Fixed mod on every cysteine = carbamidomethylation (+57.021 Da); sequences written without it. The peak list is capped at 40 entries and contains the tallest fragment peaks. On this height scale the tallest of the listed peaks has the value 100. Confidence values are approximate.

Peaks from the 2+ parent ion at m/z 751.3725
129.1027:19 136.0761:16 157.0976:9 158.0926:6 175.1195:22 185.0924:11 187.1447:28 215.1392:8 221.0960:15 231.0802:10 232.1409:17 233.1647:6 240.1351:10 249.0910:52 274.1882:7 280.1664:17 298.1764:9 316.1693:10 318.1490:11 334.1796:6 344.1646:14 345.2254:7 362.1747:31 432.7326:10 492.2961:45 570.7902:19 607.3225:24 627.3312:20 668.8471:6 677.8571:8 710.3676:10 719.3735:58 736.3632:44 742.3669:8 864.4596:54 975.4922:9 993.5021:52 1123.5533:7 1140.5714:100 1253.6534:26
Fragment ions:
y1 +R 175.1195
y2 +G 232.1409
y3 +I 345.2254
y4 +F 492.2961
y5 +N[Deamidated] 607.3225
y6 +E 736.3632
y7 +K 864.4596
y7²⁺ 432.7326
y8 +E 993.5021
y9 +F 1140.5714
y9²⁺ 570.7902
y10 +I 1253.6534
y10²⁺ 627.3312
y11²⁺ +T 677.8571
b2 +M[Oxidation]T 249.0910
b3 +I 362.1747
y1-NH3 158.0926
y8-H2O 975.4922
y9-NH3 1123.5533
y11-H2O²⁺ 668.8471
b2-CH4SO 185.0924
b2-H2O 231.0802
b3-CH4SO 298.1764
b3-H2O 344.1646
a2 221.0960
a3 334.1796
p-CH4SO²⁺ 719.3735
p-H2O²⁺ 742.3669
int. TI-CO 187.1447
int. TI 215.1392
Plausible peptides:
  M[Oxidation]TIFEKEN[Deamidated]FIGR - high
Chemical formula: C67H104N16O21S | Share of listed intensity explained: 86% | Bonds covered: 11 of 11 | Protein: Beta-crystallin A3 (CRYBA1, P05813) | Taxon: Homo sapiens | Order not shown by the fragments: none

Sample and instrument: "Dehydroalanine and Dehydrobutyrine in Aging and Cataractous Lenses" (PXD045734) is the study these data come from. The sample was sourced from Homo sapiens. Sample details: material: lens fiber cells; extract: urea-insoluble fraction. Digestion of the proteins employed trypsin. Fragment spectra were generated by HCD and measured on Q Exactive.